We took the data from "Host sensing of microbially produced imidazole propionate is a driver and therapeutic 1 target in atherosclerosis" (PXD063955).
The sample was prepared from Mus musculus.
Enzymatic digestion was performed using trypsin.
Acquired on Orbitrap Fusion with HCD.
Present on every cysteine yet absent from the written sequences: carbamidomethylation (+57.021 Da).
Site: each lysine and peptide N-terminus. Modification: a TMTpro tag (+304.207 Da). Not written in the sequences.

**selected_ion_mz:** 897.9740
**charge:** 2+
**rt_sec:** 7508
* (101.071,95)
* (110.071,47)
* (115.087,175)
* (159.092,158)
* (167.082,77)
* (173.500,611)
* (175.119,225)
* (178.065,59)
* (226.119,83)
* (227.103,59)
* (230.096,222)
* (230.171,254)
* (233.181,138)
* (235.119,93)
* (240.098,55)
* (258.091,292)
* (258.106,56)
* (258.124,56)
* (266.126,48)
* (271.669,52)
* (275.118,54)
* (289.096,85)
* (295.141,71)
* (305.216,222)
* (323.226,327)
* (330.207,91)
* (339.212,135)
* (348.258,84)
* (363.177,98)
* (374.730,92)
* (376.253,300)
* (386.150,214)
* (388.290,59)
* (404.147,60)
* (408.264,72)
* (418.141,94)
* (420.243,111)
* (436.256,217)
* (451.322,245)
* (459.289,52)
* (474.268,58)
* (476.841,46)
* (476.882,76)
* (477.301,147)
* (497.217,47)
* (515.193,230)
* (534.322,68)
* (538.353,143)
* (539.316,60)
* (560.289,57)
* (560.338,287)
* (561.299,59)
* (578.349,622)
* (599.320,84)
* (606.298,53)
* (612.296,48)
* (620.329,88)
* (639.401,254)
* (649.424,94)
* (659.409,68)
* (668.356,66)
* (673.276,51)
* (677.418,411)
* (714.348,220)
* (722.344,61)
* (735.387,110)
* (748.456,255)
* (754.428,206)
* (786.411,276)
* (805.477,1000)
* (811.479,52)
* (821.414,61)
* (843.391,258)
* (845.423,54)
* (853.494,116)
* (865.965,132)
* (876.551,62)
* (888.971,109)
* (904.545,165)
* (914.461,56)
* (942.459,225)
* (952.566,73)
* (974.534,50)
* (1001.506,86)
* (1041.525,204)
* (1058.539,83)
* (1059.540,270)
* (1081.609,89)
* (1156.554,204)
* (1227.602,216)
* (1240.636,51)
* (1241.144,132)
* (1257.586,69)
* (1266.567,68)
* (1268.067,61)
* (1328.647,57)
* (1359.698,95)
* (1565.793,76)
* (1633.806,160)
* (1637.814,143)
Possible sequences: {"MYDEVVDTSK": "confident, 99%"}
PTMs: only the fixed ones | Bond coverage: 9 of 9 | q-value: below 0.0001 | Protein match: Acetoacetyl-CoA synthetase (Aacs, Q9D2R0) | Protein's organism: Mus musculus | Observed mass: 1793.933 Da | Stretches of unproven order: none
Matched peaks: {"intact tag": 305.216, "a_1": 408.264, "b_1": 436.256, "y_1": 451.322, "y_2": 538.353, "b_2": 599.320, "y_3": 639.401, "b_3": 714.348, "y_4": 754.428, "b_4": 843.391, "y_5": 853.494, "precursor-H2O^2+": 888.971, "a_5": 914.461, "b_5": 942.459, "y_6": 952.566, "b_6": 1041.525, "y_7": 1081.609, "b_7": 1156.554, "y_9": 1359.698}